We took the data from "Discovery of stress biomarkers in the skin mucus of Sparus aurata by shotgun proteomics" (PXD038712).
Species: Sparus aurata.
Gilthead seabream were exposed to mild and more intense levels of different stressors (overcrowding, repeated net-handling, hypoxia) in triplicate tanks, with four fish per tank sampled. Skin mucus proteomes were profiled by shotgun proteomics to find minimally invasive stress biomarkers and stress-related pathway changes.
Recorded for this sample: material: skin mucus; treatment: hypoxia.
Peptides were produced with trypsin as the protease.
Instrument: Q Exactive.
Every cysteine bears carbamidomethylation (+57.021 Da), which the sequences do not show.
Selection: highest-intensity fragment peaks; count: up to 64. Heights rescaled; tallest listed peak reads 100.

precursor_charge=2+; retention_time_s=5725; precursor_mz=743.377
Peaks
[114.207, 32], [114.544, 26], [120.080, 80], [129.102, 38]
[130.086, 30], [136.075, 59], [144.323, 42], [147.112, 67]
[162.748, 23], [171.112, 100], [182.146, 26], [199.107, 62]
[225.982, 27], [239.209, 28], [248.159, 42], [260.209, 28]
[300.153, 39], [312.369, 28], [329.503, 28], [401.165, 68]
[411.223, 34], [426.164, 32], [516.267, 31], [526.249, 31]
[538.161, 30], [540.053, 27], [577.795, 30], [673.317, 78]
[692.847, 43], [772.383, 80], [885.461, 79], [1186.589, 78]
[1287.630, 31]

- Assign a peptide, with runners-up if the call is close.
  TPTSDVLVFDYTK [0.99]

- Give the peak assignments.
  {"120.080": "immonium F", "129.102": "y1-H2O", "130.086": "y1-NH3", "136.075": "immonium Y", "147.112": "y1", "171.112": "a2", "199.107": "b2", "248.159": "y2", "300.153": "b3", "401.165": "internal PTSD", "411.223": "y3", "426.164": "internal FDY", "526.249": "y4", "673.317": "y5", "692.847": "y12 2+", "772.383": "y6", "885.461": "y7", "1186.589": "y10", "1287.630": "y11"}

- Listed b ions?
  b2 and b3.

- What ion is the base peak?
  The peak at m/z 171.112 is the ion a2, which here means the first 2 residues (TP), charge 1+, minus CO.

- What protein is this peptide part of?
  RB binding protein 7, chromatin remodeling factor (RBBP7, A0A671U9T2), residues 180 to 192 (not unique: other genes encoding it, 1).